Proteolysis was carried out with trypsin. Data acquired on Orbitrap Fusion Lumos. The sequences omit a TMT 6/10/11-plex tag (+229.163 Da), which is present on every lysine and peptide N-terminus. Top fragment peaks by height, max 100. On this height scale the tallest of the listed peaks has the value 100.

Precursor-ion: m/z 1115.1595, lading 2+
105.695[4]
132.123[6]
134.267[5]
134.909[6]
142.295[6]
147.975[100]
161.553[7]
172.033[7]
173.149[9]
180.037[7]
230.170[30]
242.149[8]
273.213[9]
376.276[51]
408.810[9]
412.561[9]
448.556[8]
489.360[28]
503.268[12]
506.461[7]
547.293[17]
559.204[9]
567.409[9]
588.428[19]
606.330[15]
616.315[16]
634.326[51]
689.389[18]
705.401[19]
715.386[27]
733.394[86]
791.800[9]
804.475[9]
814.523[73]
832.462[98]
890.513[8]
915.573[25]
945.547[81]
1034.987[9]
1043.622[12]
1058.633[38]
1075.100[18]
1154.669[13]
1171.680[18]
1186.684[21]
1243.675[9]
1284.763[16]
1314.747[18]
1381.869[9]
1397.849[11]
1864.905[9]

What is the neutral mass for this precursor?
2228.304 Da [(m/z − 1.00728) × 2].

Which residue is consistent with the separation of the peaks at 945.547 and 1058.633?
Difference 113.086, in line with leucine or isoleucine (L/I) (residue mass 113.084).

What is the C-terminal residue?
Lysine (K)

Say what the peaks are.
376.276 y1 +K | 489.360 y2 +I | 588.428 y3 +V | 814.523 y5 +PE | 915.573 y6 +T | 1043.622 y7 +Q | 1171.680 y8 +Q | 1284.763 y9 +I | 1397.849 y10 +L | 547.293 b3 +DTT | 634.326 b4 +S | 733.394 b5 +V | 832.462 b6 +V | 945.547 b7 +L | 1058.633 b8 +I | 1186.684 b9 +Q | 1314.747 b10 +Q | 1154.669 y8-NH3 | 616.315 b4-H2O | 715.386 b5-H2O | 606.330 a4 | 705.401 a5 | 242.149 internal IQ | 230.170 cleaved tag

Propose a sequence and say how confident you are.
  DTTSVVLIQQTPEVIK (0.99)